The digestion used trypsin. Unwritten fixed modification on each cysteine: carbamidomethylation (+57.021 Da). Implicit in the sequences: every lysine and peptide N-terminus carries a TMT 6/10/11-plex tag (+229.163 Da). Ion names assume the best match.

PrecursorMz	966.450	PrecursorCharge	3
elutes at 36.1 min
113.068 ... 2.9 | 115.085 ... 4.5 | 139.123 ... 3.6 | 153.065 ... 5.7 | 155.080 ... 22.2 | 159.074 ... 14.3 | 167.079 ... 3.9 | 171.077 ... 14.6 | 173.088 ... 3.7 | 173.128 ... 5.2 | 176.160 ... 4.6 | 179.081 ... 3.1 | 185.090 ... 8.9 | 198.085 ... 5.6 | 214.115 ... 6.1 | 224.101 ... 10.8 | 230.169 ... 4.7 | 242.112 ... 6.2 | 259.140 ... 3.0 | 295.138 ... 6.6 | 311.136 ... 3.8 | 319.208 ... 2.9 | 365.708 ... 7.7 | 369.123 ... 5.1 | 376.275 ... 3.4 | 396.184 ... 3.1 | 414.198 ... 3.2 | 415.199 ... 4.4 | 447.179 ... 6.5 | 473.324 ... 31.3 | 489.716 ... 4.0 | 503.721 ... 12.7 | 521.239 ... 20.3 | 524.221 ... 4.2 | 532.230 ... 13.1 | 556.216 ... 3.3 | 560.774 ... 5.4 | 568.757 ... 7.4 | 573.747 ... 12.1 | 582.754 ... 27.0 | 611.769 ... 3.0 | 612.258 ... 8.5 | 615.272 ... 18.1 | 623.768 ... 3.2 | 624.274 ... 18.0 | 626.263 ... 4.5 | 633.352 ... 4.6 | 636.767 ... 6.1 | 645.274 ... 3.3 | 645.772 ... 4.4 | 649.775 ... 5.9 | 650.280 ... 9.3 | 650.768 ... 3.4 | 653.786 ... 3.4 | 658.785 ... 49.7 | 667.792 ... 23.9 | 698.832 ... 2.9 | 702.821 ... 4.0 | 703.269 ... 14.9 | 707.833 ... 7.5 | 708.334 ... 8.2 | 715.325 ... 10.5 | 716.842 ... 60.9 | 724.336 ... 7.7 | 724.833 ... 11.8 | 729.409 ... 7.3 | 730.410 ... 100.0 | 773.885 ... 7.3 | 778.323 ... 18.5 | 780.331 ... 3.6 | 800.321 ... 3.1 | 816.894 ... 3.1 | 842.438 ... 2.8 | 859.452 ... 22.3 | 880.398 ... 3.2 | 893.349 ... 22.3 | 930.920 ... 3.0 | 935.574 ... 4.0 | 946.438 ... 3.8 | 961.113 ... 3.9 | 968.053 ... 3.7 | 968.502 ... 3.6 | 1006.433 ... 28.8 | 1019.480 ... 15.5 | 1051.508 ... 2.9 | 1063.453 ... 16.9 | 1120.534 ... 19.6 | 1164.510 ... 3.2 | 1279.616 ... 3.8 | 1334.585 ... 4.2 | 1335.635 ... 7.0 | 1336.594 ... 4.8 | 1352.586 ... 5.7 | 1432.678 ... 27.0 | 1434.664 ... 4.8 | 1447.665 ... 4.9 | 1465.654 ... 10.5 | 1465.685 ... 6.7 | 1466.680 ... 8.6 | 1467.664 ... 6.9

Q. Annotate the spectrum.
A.
  155.08 int(PG)
  224.10 int(PGS-18)
  230.17 cleaved tag
  242.11 int(PGS)
  365.71 y4^2
  376.28 y1
  414.20 int(PGSAT)
  473.32 y2
  521.24 b2
  560.77 y7^2
  633.35 y3
  707.83 y11-18^2
  708.33 y11-17^2
  716.84 y11^2
  730.41 y4
  778.32 b4
  816.89 y13^2
  842.44 y5-17
  859.45 y5
  893.35 b5
  1006.43 b6
  1019.48 y6
  1051.51 y18-18^2
  1063.45 b7
  1120.53 y7
  1164.51 b8
  1334.59 b10-18
  1335.64 y10
  1352.59 b10
  1432.68 y11
  1447.67 b11-18
  1465.65 b11

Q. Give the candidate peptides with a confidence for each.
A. CMPCDIGTTSLPGSATCEPCPK 99%

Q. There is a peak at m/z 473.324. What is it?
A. That's y2 at m/z 473.324, in other words the last 2 residues (PK), charge 1+.

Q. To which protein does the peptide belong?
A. Tyrosine-protein kinase ephrin type A/B receptor-like domain-containing protein (HaLaN_07471, A0A699YP47, Haematococcus lacustris), residues 350 to 371.

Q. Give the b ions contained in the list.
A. b2, b4, b5, b6, b7, b8, b10 and b11.

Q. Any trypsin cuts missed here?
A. Missed cleavages: none.